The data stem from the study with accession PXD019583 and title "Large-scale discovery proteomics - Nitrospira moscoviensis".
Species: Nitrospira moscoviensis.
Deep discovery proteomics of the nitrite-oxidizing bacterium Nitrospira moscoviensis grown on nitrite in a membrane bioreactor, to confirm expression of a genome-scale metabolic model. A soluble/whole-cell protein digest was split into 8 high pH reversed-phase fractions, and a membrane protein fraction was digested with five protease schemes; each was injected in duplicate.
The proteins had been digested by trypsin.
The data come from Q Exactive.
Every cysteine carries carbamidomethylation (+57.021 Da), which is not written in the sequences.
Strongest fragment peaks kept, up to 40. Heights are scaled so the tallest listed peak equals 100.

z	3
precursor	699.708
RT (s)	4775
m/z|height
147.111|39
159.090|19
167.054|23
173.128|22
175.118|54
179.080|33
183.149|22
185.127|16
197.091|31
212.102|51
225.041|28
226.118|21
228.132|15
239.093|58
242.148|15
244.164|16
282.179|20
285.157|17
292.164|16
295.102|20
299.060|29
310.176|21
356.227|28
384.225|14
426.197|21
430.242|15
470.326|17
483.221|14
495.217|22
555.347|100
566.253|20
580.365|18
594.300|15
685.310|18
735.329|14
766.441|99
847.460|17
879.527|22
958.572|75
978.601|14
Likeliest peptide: QSVQSATSSATAVIPNPPTIK [90%]
Modified residues: none
Molecular formula: C90H153N25O32
Theoretical neutral mass: 2096.1113 Da
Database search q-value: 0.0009
Protein: Uncharacterized protein (NITMOv2_3625, A0A0K2GHC7)
Position in protein: 19-39
Organism: Nitrospira moscoviensis
Order taken from the database: Q1-A12, P15-N16, P17-I20
Explained peaks:
147.11: y1+
426.20: b4-NH3+
555.35: y5+
685.31: b7-NH3+
766.44: y7+
879.53: y8+
978.60: y9+